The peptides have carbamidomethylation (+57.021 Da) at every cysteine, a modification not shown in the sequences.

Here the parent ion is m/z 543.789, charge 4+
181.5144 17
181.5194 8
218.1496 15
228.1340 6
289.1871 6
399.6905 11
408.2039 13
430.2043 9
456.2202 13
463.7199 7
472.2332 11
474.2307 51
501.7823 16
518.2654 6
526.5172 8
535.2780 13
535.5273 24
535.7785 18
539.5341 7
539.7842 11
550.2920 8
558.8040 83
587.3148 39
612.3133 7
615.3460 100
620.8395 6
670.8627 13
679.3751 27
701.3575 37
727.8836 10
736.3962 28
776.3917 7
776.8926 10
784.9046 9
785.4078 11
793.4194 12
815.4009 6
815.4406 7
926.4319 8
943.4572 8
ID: DRTTLNNQLNSLRDELAAK [secure]
Formula: C89H154N30O33 | Share of listed intensity explained: 80% | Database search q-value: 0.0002 | Observed mass: 2171.127 Da | Residues whose order the peaks leave open: D1-T4, S11-L16, A18-K19
Fragment ions: y2 at 218.1496, internal-LN at 228.1340, y3 at 289.1871, b7-NH3(2+) at 399.6905, b7(2+) at 408.2039, b4-H2O at 456.2202, b8-NH3(2+) at 463.7199, b8(2+) at 472.2332, b4 at 474.2307, y9(2+) at 501.7823, parent-NH3(4+) at 539.5341, parent-NH3(4+)+i at 539.7842, y10-NH3(2+) at 550.2920, y10(2+) at 558.8040, b5 at 587.3148, y11(2+) at 615.3460, y12-NH3(2+) at 670.8627, y12(2+) at 679.3751, b6 at 701.3575, y13-NH3(2+) at 727.8836, y13(2+) at 736.3962, y14-NH3(2+) at 784.9046, y7-NH3 at 785.4078, y14(2+) at 793.4194, b7 at 815.4009, b8-NH3 at 926.4319, b8 at 943.4572

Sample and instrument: Taxonomy: Chlamydomonas reinhardtii. The sample: strain: CC-4422 (dhc1b-3, mt+); genotype: dhc1b-3 temperature-sensitive dynein-2 heavy chain mutant; material: cilia; treatment: 34 °C for 10 hours, in situ DSSO cross-linking; medium: Tris-acetate-phosphate (TAP); extract: DSSO cross-linked peptides, size exclusion chromatography fraction; fraction: SEC C4. The digestion used trypsin. Tandem mass spectra were obtained on Orbitrap Eclipse.